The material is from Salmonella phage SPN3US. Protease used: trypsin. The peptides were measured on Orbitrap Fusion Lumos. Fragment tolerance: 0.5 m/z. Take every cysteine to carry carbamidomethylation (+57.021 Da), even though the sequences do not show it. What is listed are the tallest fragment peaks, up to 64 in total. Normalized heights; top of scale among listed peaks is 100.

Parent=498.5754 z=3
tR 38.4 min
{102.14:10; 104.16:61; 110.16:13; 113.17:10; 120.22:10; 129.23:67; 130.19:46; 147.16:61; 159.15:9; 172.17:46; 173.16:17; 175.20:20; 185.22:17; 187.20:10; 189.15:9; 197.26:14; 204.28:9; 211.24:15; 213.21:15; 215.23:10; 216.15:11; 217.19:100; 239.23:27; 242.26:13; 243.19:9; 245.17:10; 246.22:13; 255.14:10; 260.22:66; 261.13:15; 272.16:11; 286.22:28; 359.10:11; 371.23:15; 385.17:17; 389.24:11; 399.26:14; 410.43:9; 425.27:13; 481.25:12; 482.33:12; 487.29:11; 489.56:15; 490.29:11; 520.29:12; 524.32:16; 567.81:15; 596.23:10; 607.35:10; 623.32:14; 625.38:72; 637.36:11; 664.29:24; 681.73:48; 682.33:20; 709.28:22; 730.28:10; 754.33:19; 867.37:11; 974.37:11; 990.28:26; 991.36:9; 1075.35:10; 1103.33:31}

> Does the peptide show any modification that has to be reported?
No, none.

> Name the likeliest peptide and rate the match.
MIDRDQAGSMELK
Est. probability: 99%
Next best: none

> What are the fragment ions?
y(1) 147.16, y(2) 260.22, y(3) 389.24, y(4) 520.29, y(5) 607.35, y(6) 664.29, y(10)^2+ 567.81, y(11)^2+ 625.38, y(12)^2+ 681.73, b(2) 245.17, b(9) 974.37, y(1)-H2O 129.23, y(2)-H2O 242.26, a(2) 217.19, y(3)-H2O or b(6)-H2O^2+ 371.23, imm(M) 104.16